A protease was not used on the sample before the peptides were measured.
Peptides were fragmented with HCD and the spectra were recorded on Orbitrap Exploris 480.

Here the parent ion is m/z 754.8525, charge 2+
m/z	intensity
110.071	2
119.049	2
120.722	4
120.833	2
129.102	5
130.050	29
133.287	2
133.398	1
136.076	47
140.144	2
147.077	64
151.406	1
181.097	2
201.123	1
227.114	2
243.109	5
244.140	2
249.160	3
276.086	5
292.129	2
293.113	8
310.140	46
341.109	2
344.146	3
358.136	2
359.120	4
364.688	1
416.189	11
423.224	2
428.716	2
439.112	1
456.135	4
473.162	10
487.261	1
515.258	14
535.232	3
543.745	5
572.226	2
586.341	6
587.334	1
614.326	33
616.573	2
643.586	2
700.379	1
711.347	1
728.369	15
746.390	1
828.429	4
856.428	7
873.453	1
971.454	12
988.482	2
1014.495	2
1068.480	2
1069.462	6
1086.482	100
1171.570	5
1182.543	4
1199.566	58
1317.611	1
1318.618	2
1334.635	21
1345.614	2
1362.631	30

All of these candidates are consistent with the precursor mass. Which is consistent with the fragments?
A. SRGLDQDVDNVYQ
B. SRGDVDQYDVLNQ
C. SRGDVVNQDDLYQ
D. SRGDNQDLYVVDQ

C, sequence SRGDVVNQDDLYQ.

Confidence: near certain
Peak identities: 130.050 y1-NH3, 136.076 Imm-Y, 147.077 y1, 227.114 b2-NH3, 243.109 internal NQ, 244.140 b2, 292.129 y2-H2O, 293.113 y2-NH3, 310.140 y2, 344.146 internal DDL, 358.136 internal NQD, 359.120 internal QDD, 364.688 b7^2+, 416.189 b4, 423.224 y3, 428.716 b8^2+, 473.162 internal NQDD, 487.261 a5, 515.258 b5, 535.232 b10-NH3^2+, 543.745 b10^2+, 614.326 b6, 700.379 a7, 728.369 b7, 828.429 a8, 856.428 b8, 971.454 b9, 1068.480 b10-H2O, 1069.462 b10-NH3, 1086.482 b10, 1171.570 a11, 1182.543 b11-NH3, 1199.566 b11, 1334.635 a12, 1345.614 b12-NH3, 1362.631 b12